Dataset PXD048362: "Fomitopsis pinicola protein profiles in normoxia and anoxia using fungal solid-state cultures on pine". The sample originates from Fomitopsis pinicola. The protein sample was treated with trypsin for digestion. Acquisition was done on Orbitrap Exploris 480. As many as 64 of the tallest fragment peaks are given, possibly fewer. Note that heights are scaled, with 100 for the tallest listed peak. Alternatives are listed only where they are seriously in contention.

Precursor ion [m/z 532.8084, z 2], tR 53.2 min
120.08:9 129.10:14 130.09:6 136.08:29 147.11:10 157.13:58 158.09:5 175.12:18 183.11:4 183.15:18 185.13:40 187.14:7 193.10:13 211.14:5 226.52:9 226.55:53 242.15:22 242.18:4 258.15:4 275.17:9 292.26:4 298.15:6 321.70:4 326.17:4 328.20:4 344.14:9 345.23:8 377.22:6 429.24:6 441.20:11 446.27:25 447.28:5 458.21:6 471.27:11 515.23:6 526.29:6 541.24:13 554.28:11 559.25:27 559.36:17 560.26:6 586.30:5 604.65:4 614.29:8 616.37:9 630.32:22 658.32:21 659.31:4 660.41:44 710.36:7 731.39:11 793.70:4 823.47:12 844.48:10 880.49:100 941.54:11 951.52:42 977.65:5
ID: LAGYTITGLR (0.99)
Mods: none; Calculated mass: 1063.6026 Da; Intensity explained: 51%; Protein match: Amine oxidase (FOMPIDRAFT_102040, S8EXF9); Measured neutral mass: 1063.602 Da
Identified fragments: 136.08 -> immonium Y; 157.13 -> a2; 158.09 -> y1-NH3; 175.12 -> y1; 185.13 -> b2; 242.15 -> b3; 321.70 -> y6-H2O 2+; 328.20 -> y3-NH3; 345.23 -> y3; 429.24 -> y4-NH3; 446.27 -> y4; 559.36 -> y5; 660.41 -> y6; 823.47 -> y7; 880.49 -> y8; 951.52 -> y9
Likely interfering peptide: GRDETVPLDDIIQK/3 at m/z 533.62, with 147.11 -> y1; 275.17 -> y2; 559.25 -> b5; 616.37 -> y5; 658.32 -> b6; 731.39 -> y6; 844.48 -> y7; 941.54 -> y8